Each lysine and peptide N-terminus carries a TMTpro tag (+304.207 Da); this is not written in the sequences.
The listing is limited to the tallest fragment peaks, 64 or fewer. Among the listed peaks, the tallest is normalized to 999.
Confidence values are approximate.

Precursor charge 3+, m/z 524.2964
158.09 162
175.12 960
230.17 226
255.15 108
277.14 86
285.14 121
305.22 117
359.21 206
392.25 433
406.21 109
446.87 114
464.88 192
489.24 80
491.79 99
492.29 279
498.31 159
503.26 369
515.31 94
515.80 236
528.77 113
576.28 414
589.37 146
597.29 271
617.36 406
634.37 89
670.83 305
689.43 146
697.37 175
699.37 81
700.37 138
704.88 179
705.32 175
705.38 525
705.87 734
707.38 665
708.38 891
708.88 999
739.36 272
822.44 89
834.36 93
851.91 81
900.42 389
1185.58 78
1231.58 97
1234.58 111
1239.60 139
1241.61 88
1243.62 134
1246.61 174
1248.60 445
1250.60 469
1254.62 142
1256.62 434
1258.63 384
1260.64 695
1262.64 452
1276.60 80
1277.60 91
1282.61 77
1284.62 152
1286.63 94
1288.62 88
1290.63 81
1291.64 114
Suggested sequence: KEESGQER
Confidence in the match: 90%
Elemental formula: C53[13C]14H113N15[15N]4O23
Precursor mass error: +4.2 ppm
Matched intensity: 14%
Bonds covered: 6 of 7
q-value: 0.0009
From protein: Pre-B-cell leukemia transcription factor-interacting protein 1 (Pbxip1, Q3TVI8)
Organism: Mus musculus
Observed mass: 1569.867 Da
What each peak is:
  175.12 y(1)
  576.28 y(5)
  705.32 y(6)
  158.09 y(1)-NH3
  498.31 b(3)(2+)
  305.22 cleaved tag
  834.36 y(7)
  634.37 b(6)(2+)
  489.24 y(4)

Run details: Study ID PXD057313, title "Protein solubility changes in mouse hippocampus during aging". Organism of origin: Mus musculus. Conditions of this sample: run type: fraction series; material: hippocampus; fraction: 34. The digesting enzyme was trypsin. Tandem mass spectra were obtained on Orbitrap Exploris 480 by means of HCD fragmentation.